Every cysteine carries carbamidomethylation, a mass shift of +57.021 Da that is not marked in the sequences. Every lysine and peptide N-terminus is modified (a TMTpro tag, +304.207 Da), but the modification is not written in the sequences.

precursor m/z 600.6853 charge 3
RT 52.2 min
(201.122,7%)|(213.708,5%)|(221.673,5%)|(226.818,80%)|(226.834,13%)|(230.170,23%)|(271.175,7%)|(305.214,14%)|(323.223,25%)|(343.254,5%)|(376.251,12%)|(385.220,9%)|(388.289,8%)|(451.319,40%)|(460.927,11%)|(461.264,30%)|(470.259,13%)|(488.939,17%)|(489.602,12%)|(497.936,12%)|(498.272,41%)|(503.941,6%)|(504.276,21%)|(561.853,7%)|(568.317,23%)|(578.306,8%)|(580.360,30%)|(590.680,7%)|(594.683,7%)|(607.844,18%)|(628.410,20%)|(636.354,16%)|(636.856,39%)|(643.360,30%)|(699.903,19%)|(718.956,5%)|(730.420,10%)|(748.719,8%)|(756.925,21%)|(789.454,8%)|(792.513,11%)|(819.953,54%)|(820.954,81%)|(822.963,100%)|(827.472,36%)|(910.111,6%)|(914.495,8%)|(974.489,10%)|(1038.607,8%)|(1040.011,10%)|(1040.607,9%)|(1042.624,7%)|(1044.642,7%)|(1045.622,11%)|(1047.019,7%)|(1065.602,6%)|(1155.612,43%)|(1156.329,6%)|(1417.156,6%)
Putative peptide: ALRPGSSPSGALNIR
Assignment confidence: near certain
Alternatives: none close
Bond coverage: 8 of 14
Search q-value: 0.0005
Residues whose order the peaks leave open: L2-R3, P4-S7, S9-G10, I14-R15
Marked peaks:
ion	m/z
y2-NH3	271.18
intact tag	305.21
b3 2+	323.22
b1	376.25
y3-NH3	385.22
y12 2+	578.31
precursor-H2O 3+	594.68
b10 2+	607.84
b3-NH3	628.41
b11 2+	643.36
b12 2+	699.90
y7	730.42
b13 2+	756.93
y8	827.47
y12	1155.61

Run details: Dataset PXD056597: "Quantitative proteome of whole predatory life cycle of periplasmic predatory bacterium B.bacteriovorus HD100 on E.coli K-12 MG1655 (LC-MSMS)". The sample under study is from Bdellovibrio bacteriovorus HD100. The digest was prepared with trypsin. Instrument for these spectra: Orbitrap Fusion Lumos.